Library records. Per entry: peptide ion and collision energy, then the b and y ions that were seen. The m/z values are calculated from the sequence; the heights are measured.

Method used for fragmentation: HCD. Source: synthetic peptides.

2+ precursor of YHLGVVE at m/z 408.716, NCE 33
148.060 -- 1.00 (y1)
247.129 -- 0.15 (y2)
301.130 -- 0.71 (b2)
327.184 -- 0.02 (y6 2+)
414.214 -- 0.29 (b3)
471.235 -- 0.34 (b4)
570.303 -- 0.49 (b5)
669.372 -- 0.05 (b6)

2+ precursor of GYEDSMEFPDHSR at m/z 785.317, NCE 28
175.119 -- 0.13 (y1)
221.092 -- 0.32 (b2)
262.151 -- 0.12 (y2)
350.135 -- 0.08 (b3)
399.210 -- 0.26 (y3)
465.162 -- 0.07 (b4)
509.724 -- 0.02 (y8 2+)
514.237 -- 0.06 (y4)
552.194 -- 0.09 (b5)
553.240 -- 0.12 (y9 2+)
610.754 -- 0.12 (y10 2+)
611.290 -- 1.00 (y5)
675.275 -- 0.22 (y11 2+)
683.234 -- 0.06 (b6)
756.807 -- 0.04 (y12 2+)
758.358 -- 0.66 (y6)
812.277 -- 0.11 (b7)
887.401 -- 0.47 (y7)
959.345 -- 0.06 (b8)
1018.441 -- 0.23 (y8)
1105.473 -- 0.23 (y9)
1220.500 -- 0.24 (y10)
1308.484 -- 0.03 (b11)
1349.543 -- 0.09 (y11)

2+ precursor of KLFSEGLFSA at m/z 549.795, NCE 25
177.087 -- 0.77 (y2)
242.186 -- 0.03 (b2)
324.155 -- 0.16 (y3)
388.221 -- 0.03 (b7 2+)
389.255 -- 0.07 (b3)
461.755 -- 0.06 (b8 2+)
476.287 -- 0.03 (b4)
494.261 -- 0.02 (y5)
505.271 -- 0.20 (b9 2+)
605.329 -- 0.06 (b5)
662.351 -- 0.08 (b6)
710.336 -- 0.04 (y7)
775.435 -- 0.74 (b7)
857.404 -- 0.02 (y8)
922.503 -- 1.00 (b8)
1009.535 -- 0.13 (b9)

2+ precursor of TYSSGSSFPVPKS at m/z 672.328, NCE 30
234.145 -- 0.10 (y2)
265.118 -- 0.53 (b2)
331.198 -- 1.00 (y3)
352.150 -- 0.11 (b3)
430.266 -- 0.03 (y4)
527.319 -- 0.35 (y5)
674.387 -- 0.08 (y6)
761.419 -- 0.08 (y7)
817.336 -- 0.02 (b8)
848.451 -- 0.08 (y8)
905.473 -- 0.22 (y9)
992.505 -- 0.26 (y10)
1013.457 -- 0.02 (b10)
1079.537 -- 0.98 (y11)
1242.600 -- 0.02 (y12)

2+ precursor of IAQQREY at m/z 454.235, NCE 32
182.081 -- 0.13 (y1)
185.128 -- 0.15 (b2)
467.225 -- 0.08 (y3)
595.283 -- 0.28 (y4)
723.342 -- 0.76 (y5)
794.379 -- 1.00 (y6)

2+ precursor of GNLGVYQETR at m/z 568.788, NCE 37
172.072 -- 0.67 (b2)
175.119 -- 0.16 (y1)
276.167 -- 0.33 (y2)
285.156 -- 0.08 (b3)
342.177 -- 0.06 (b4)
348.669 -- 0.02 (y5 2+)
405.209 -- 0.10 (y3)
441.246 -- 0.02 (b5)
533.268 -- 0.22 (y4)
696.331 -- 1.00 (y5)
795.400 -- 0.26 (y6)
852.421 -- 0.99 (y7)
965.505 -- 0.13 (y8)

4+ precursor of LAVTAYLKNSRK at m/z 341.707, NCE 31
147.113 -- 0.11 (y1)
185.128 -- 0.20 (b2)
249.161 -- 0.20 (y6 3+)
303.214 -- 0.03 (y2)
316.696 -- 0.25 (y5 2+)
373.238 -- 0.40 (y6 2+)
385.245 -- 0.02 (b4)
390.246 -- 0.12 (y3)
454.769 -- 0.58 (y7 2+)
456.282 -- 0.03 (b5)
490.288 -- 0.48 (y8 2+)
504.289 -- 0.91 (y4)
540.812 -- 1.00 (y9 2+)
590.346 -- 0.09 (y10 2+)
632.384 -- 0.85 (y5)
745.468 -- 0.49 (y6)
908.531 -- 0.25 (y7)
979.568 -- 0.05 (y8)

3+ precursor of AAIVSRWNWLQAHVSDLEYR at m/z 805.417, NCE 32
143.081 -- 0.07 (b2)
175.119 -- 0.15 (y1)
256.166 -- 0.22 (b3)
338.182 -- 0.68 (y2)
355.234 -- 0.05 (b4)
509.751 -- 0.46 (y8 2+)
542.788 -- 0.20 (b9 2+)
545.270 -- 0.15 (y9 2+)
580.309 -- 0.37 (y4)
599.330 -- 0.05 (b10 2+)
609.299 -- 0.07 (y10 2+)
663.359 -- 0.05 (b11 2+)
665.841 -- 0.07 (y11 2+)
695.336 -- 0.10 (y5)
698.878 -- 0.10 (b12 2+)
758.881 -- 0.05 (y12 2+)
767.407 -- 0.34 (b13 2+)
782.368 -- 1.00 (y6)
816.942 -- 0.17 (b14 2+)
860.458 -- 0.07 (b15 2+)
881.436 -- 0.76 (y7)
898.489 -- 0.32 (b8)
908.942 -- 0.05 (y14 2+)
917.971 -- 0.22 (b16 2+)
974.513 -- 0.07 (b17 2+)
1018.495 -- 0.46 (y8)
1030.508 -- 0.15 (y16 2+)
1039.034 -- 0.15 (b18 2+)
1080.043 -- 0.15 (y17 2+)
1084.569 -- 0.27 (b9)
1089.532 -- 0.34 (y9)
1136.585 -- 0.07 (y18 2+)
1197.653 -- 0.22 (b10)
1217.591 -- 0.22 (y10)
1325.711 -- 0.15 (b11)
1396.748 -- 0.24 (b12)

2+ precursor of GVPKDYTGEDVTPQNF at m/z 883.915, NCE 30
157.097 -- 0.03 (b2)
166.086 -- 0.05 (y1)
280.129 -- 0.14 (y2)
408.188 -- 0.07 (y3)
497.272 -- 0.03 (b5)
505.241 -- 1.00 (y4)
606.288 -- 0.17 (y5)
631.799 -- 0.02 (b12 2+)
660.335 -- 0.04 (b6)
761.383 -- 0.04 (b7)
805.870 -- 0.03 (y14 2+)
947.447 -- 0.03 (b9)
1006.448 -- 0.10 (y9)
1062.474 -- 0.08 (b10)
1107.495 -- 0.24 (y10)
1161.542 -- 0.08 (b11)
1262.590 -- 0.24 (b12)
1487.701 -- 0.02 (b14)

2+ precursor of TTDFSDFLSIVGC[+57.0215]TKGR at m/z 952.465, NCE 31
175.119 -- 0.03 (y1)
203.103 -- 0.06 (b2)
232.140 -- 0.13 (y2)
318.130 -- 0.29 (b3)
360.235 -- 0.03 (y3)
461.283 -- 0.08 (y4)
465.198 -- 0.02 (b4)
489.263 -- 0.02 (y9 2+)
545.805 -- 0.02 (y10 2+)
552.230 -- 0.03 (b5)
619.340 -- 0.03 (y11 2+)
621.314 -- 0.07 (y5)
667.257 -- 0.09 (b6)
678.335 -- 0.67 (y6)
720.369 -- 0.03 (y13 2+)
777.404 -- 0.64 (y7)
793.903 -- 0.22 (y14 2+)
814.325 -- 0.09 (b7)
851.417 -- 0.15 (y15 2+)
890.488 -- 0.32 (y8)
901.941 -- 0.02 (y16 2+)
927.409 -- 0.06 (b8)
977.520 -- 1.00 (y9)
1014.441 -- 0.02 (b9)
1090.604 -- 0.43 (y10)
1237.672 -- 0.25 (y11)
1352.699 -- 0.19 (y12)
1439.731 -- 0.19 (y13)